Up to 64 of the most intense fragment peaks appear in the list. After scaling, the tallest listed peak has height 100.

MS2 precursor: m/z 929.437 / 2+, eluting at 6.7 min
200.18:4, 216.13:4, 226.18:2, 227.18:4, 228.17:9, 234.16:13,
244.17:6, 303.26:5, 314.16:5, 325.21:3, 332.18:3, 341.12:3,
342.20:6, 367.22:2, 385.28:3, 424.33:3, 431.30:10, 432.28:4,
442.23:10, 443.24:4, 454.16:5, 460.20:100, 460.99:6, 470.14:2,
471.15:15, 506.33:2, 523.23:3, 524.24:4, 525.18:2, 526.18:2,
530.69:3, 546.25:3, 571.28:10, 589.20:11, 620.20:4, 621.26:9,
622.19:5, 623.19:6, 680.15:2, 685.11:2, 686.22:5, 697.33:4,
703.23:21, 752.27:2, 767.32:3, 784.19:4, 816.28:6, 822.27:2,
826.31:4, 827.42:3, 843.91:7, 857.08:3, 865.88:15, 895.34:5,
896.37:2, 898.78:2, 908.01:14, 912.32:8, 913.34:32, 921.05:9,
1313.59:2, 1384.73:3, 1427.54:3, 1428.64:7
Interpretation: TPNEEIDRQNDDQRK, 0.90
Modifications: none | Calculated mass: 1856.8613 Da | Share of listed intensity explained: 11% | Protein: Dedicator of cytokinesis protein 7 (DOCK7, Q96N67) | Location: 214-228 | Species: Homo sapiens
Explained peaks: 303.26 = y2, 424.33 = b4-H2O, 431.30 = y3, 432.28 = y3 iso1, 442.23 = b4, 443.24 = b4 iso1, 546.25 = y4, 571.28 = b5, 1427.54 = b12

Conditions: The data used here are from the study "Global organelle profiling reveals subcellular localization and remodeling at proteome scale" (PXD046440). Organisms in this study: Homo sapiens and Human coronavirus OC43. Conditions of this sample: strain: HEK293; material: cells. Cleaved with trypsin. MS2 spectra: HCD, acquired on Orbitrap Fusion Lumos. The fragment scans are low resolution (about ±0.5 m/z).